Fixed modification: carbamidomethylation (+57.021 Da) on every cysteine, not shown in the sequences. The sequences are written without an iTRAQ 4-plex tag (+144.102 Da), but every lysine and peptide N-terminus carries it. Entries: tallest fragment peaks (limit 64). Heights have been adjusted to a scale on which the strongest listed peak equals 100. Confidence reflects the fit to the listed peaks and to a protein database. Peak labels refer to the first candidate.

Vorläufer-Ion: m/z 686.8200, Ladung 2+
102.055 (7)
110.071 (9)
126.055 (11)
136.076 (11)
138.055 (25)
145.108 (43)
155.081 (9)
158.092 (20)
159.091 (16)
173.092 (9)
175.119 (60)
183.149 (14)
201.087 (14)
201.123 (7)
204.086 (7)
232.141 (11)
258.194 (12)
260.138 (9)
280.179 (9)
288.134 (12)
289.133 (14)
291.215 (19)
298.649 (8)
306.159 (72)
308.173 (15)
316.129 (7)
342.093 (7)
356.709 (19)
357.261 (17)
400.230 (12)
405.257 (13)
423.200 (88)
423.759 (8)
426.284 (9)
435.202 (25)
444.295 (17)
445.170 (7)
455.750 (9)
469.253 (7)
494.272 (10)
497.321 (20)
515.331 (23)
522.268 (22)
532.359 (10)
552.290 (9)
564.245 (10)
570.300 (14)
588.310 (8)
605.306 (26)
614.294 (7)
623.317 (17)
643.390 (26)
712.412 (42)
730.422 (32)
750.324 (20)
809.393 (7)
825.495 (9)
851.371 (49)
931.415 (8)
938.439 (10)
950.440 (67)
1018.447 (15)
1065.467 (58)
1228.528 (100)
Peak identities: 102.06 (E immonium) | 136.08 (Y immonium) | 145.11 (tag ion) | 158.09 (y1-17) | 159.09 (W immonium) | 175.12 (y1) | 201.12 (internal-VT) | 260.14 (internal-TW-28) | 280.18 (a1) | 288.13 (internal-TW) | 289.13 (y2-17) | 306.16 (y2) | 308.17 (b1) | 316.13 (internal-WE) | 423.20 (b2) | 435.20 (y3) | 445.17 (internal-WEE) | 494.27 (a3) | 522.27 (b3) | 564.25 (y4) | 605.31 (b4-18) | 623.32 (b4) | 750.32 (y5) | 809.39 (b5) | 851.37 (y6) | 938.44 (b6) | 950.44 (y7) | 1065.47 (y8)
Best match: YDVTWEEMR (prob. 0.99)
Formula: C58[13C]3H89N14[15N]O19S; Theoretical neutral mass: 1371.6251 Da; Intensity explained: 55%; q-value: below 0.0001; From protein: ER membrane protein complex subunit 2 (Emc2, Q9CRD2); Position in protein: 8-16; Order taken from the database: none

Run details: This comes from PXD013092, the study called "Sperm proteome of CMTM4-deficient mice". Source species: Mus musculus. Sample conditions: material: sperm; itraq mix: Cmtm4 knockout and wild type. Proteins were digested with trypsin. Acquisition was done on Q Exactive.